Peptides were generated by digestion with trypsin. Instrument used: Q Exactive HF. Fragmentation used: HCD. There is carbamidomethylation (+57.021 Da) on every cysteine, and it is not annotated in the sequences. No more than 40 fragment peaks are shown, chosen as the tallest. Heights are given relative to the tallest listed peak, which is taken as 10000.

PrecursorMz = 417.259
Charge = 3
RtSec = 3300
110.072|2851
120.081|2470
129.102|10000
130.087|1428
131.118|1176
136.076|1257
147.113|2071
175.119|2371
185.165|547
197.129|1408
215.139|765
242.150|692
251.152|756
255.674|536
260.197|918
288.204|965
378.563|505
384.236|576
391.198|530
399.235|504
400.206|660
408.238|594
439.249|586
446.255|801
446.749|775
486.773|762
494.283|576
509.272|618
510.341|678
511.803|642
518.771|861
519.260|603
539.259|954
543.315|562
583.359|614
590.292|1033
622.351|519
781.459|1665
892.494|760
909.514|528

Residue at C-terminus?
K (lysine).

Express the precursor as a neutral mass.
Take the m/z, subtract 1.00728, multiply what remains by 3, and you get 1248.755 Da.

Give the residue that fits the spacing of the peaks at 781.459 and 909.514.
It works out to 128.055, which fits glutamine (Q) (residue mass 128.059).

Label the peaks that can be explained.
| m/z | ion |
|---|---|
| 147.113 | y1 +K |
| 260.197 | y2 +I |
| 510.341 | y4 +HI |
| 255.674 | y4²⁺ |
| 781.459 | y7 +DGV |
| 909.514 | y8 +Q |
| 511.803 | y9²⁺ +L |
| 384.236 | y10³⁺ +K |
| 439.249 | b8²⁺ |
| 129.102 | y1-H2O |
| 130.087 | y1-NH3 |
| 892.494 | y8-NH3 |
| 446.255 | y8-H2O²⁺ |
| 446.749 | y8-NH3²⁺ |
| 110.072 | Imm-H |

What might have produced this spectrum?
VKLQDGVHIIK
Posterior probability: 99%